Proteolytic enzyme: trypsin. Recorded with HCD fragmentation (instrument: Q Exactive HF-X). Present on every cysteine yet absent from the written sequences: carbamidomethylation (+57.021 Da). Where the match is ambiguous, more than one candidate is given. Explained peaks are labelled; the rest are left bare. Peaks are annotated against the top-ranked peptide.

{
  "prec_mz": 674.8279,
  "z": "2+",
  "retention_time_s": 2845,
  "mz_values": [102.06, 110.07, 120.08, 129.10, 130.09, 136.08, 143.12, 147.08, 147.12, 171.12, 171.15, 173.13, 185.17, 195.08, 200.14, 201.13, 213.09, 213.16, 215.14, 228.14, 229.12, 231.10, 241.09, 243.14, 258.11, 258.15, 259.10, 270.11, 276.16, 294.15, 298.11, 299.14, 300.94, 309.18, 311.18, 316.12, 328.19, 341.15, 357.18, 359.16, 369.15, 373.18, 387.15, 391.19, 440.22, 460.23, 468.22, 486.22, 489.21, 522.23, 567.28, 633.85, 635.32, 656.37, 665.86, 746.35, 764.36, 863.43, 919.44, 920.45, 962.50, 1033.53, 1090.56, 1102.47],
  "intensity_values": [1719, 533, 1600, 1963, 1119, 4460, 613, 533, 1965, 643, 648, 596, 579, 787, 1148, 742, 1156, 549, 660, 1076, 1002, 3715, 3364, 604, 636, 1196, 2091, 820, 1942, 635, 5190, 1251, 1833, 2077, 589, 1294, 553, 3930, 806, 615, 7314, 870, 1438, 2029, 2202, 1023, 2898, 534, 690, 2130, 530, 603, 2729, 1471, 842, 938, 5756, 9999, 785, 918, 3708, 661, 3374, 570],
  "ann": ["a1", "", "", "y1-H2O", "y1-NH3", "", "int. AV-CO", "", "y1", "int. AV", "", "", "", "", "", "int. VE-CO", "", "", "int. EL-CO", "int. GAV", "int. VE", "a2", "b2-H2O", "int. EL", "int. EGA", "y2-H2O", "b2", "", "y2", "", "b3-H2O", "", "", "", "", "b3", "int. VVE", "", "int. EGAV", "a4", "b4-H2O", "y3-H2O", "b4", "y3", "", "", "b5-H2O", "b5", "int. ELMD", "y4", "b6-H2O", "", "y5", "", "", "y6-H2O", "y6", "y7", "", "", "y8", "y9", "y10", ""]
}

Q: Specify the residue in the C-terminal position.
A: Lysine, i.e. K.

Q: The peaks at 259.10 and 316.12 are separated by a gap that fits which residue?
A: It works out to 57.02, which fits glycine (G) (residue mass 57.02).

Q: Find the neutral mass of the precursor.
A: 1347.641 Da, calculated as (m/z − 1.00728) × 2.

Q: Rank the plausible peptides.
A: EEGAVVELMDEK - 0.99